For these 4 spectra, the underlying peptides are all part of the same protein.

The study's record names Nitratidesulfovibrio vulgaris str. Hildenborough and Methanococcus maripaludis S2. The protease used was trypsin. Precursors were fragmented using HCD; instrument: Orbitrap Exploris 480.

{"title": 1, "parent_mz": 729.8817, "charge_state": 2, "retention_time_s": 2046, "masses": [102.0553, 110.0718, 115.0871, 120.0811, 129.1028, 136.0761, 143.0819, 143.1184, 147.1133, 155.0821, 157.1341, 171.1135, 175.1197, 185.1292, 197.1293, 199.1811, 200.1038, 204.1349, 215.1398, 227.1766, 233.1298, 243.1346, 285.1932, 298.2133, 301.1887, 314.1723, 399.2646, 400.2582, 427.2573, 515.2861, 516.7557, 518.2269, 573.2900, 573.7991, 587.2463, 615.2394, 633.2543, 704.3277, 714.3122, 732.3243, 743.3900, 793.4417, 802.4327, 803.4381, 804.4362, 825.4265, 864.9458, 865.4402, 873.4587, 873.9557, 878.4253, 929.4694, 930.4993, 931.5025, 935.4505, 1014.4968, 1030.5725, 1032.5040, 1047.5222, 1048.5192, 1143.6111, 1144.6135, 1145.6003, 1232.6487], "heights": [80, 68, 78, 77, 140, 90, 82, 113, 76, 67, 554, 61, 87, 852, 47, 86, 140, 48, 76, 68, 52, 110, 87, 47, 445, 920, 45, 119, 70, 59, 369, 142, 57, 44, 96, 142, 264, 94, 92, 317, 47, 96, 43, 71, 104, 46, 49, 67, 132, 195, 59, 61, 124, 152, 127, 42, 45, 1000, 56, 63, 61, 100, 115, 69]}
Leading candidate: ALELPGFTDDVPGK (99%)
Assignments: 1032.5040 [y10] | 314.1723 [b3] | 185.1292 [b2] | 157.1341 [a2] | 301.1887 [y3] | 516.7557 [y10++] | 633.2543 [int PGFTDD] | 518.2269 [int PGFTD] | 129.1028 [y1-H2O] | 935.4505 [y9] | 400.2582 [y4] | 243.1346 [int LE] | 102.0553 [Imm-E] | 120.0811 [Imm-F] | 215.1398 [int LE-CO] | 147.1133 [y1] | 427.2573 [b4] | 155.0821 [int PG] | 515.2861 [y5] | 878.4253 [y8] | 204.1349 [y2] | 197.1293 [int VP] | 399.2646 [a4] | 1014.4968 [y10-H2O]
Likely interfering peptide: AAGLEPYNNLNVHGYWLVR (3+, m/z 729.38): 143.0819 [b2] | 175.1197 [y1] | 200.1038 [b3] | 793.4417 [y6] | 930.4993 [y7] | 1143.6111 [y9]

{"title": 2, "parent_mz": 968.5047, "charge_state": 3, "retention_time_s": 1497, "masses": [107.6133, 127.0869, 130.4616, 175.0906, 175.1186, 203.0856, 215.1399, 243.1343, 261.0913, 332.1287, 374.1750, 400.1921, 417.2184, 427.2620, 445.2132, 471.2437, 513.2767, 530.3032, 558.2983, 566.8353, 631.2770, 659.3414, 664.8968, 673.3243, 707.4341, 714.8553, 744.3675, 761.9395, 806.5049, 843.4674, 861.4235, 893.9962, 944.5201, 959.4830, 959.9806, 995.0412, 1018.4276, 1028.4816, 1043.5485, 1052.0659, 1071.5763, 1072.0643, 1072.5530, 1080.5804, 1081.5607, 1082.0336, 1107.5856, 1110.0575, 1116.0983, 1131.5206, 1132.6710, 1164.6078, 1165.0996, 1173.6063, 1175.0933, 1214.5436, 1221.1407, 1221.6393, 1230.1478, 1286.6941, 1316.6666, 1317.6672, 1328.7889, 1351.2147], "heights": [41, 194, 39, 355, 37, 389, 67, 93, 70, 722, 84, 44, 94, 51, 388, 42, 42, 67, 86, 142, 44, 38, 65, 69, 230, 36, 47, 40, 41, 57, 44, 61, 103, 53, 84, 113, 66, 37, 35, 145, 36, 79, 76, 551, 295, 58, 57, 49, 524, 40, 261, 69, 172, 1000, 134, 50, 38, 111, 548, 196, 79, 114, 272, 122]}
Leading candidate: AMELLDAGNTTTYGHPVPTQVPLGHRK (99%)
Assignments: 1173.6063 [y22++] | 332.1287 [b3] | 1080.5804 [y20++] | 1230.1478 [y23++] | 1116.0983 [y21++] | 203.0856 [b2] | 445.2132 [b4] | 175.0906 [a2] | 1328.7889 [y12] | 1132.6710 [y10] | 707.4341 [y6] | 1286.6941 [y24++] | 1165.0996 [y22-NH3++] | 1052.0659 [y19++] | 566.8353 [y10++] | 1351.2147 [y25++] | 995.0412 [y18++] | 1221.6393 [y23-NH3++] | 944.5201 [y17++] | 417.2184 [a4] | 243.1343 [int EL] | 558.2983 [b5] | 374.1750 [int MEL] | 1072.0643 [y20-NH3++] | 261.0913 [int ME] | 673.3243 [b6] | 1164.6078 [y22-H2O++] | 215.1399 [int EL-CO] | 530.3032 [a5] | 664.8968 [y12++] | 893.9962 [y16++] | 1107.5856 [y21-NH3++] | 843.4674 [y15++] | 744.3675 [b7] | 806.5049 [y7] | 761.9395 [y14++] | 1221.1407 [y23-H2O++] | 1071.5763 [y20-H2O++] | 1043.5485 [y19-NH3++]

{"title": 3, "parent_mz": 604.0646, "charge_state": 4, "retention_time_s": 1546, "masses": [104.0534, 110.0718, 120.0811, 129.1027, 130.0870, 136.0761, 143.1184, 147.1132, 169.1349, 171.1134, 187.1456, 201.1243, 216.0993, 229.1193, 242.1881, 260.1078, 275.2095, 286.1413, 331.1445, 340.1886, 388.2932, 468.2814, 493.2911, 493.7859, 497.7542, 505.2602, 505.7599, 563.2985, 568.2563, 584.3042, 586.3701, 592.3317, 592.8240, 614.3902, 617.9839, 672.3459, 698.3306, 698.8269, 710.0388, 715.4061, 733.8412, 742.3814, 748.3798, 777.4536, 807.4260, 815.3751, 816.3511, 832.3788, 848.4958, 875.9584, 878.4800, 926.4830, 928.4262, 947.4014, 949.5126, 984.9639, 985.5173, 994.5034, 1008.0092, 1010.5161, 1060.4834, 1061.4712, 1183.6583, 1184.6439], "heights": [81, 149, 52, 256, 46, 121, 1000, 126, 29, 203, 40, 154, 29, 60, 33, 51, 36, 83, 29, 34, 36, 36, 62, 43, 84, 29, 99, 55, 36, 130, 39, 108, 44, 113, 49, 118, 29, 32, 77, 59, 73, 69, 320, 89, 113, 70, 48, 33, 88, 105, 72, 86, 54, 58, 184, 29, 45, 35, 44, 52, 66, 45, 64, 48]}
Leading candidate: GIDIYTHGEMLPTHAYPELKK (99%)
Assignments: 143.1184 [a2] | 748.3798 [y19+++] | 129.1027 [y1-H2O] | 171.1134 [b2] | 201.1243 [int ID-CO] | 110.0718 [Imm-H] | 584.3042 [y15+++] | 147.1132 [y1] | 136.0761 [Imm-Y] | 672.3459 [y17+++] | 614.3902 [y5] | 807.4260 [y14++] | 592.3317 [y10++] | 875.9584 [y15++] | 777.4536 [y6] | 848.4958 [y7] | 926.4830 [y16++] | 286.1413 [b3] | 104.0534 [Imm-M] | 710.0388 [y18+++] | 1183.6583 [y10] | 229.1193 [int ID] | 617.9839 [y16+++] | 130.0870 [y1-NH3] | 1008.0092 [y17++] | 275.2095 [y2] | 388.2932 [y3] | 468.2814 [int PELK] | 340.1886 [int PEL] | 242.1881 [int LK]
Likely interfering peptide: MQAYEGLQLR (2+, m/z 604.81): 260.1078 [b2] | 331.1445 [b3] | 586.3701 [y5] | 878.4800 [y7] | 949.5126 [y8]

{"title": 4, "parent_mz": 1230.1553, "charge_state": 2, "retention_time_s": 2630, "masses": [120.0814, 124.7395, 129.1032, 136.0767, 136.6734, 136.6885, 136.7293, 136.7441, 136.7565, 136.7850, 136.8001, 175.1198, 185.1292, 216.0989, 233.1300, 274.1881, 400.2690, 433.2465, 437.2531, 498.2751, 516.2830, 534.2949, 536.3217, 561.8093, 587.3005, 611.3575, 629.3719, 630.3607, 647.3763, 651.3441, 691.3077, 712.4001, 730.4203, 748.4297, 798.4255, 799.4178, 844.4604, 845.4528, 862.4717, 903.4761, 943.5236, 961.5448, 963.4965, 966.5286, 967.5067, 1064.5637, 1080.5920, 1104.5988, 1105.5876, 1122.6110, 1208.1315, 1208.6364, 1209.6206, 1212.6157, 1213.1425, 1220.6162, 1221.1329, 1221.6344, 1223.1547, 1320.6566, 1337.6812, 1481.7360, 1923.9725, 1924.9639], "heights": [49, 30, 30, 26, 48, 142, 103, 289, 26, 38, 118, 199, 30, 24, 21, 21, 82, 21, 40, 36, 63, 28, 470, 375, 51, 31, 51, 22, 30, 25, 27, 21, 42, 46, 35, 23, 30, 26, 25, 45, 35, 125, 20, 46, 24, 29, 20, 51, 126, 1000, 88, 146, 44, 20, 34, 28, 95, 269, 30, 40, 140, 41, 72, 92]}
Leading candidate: ALFTTLTNVNFDPARFDVYVR (90%)
Assignments: 1122.6110 [y9] | 536.3217 [y4] | 1221.6344 [precursor-NH3++] | 175.1198 [y1] | 1337.6812 [b12] | 1105.5876 [y9-NH3] | 961.5448 [b9] | 1221.1329 [precursor-H2O++] | 1924.9639 [b17 13C] | 1923.9725 [b17] | 516.2830 [b5-H2O] | 629.3719 [b6-H2O] | 587.3005 [int PARFD] | 1104.5988 [y9-H2O] | 120.0814 [Imm-F] | 748.4297 [b7] | 730.4203 [b7-H2O] | 1481.7360 [y12-NH3] | 1320.6566 [b12-NH3] | 437.2531 [y3] | 798.4255 [y6] | 943.5236 [b9-H2O] | 844.4604 [b8-H2O] | 647.3763 [b6] | 185.1292 [b2] | 534.2949 [b5] | 1220.6162 [y10-NH3] | 136.0767 [Imm-Y] | 845.4528 [b8-NH3] | 651.3441 [y5] | 862.4717 [b8] | 216.0989 [int TN] | 799.4178 [y13++] | 274.1881 [y2] | 433.2465 [b4] | 963.4965 [y16++]

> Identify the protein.
Hydroxylamine reductase (hcp, A0A0H3A6S9, Nitratidesulfovibrio vulgaris).

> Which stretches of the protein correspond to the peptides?
ALFTTLTNVNFDPARFDVYVR (94-114), AMELLDAGNTTTYGHPVPTQVPLGHRK (232-258), GIDIYTHGEMLPTHAYPELKK (283-303), ALELPGFTDDVPGK (373-386).

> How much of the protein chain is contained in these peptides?
Sequence coverage is 15% (83 of 566 residues).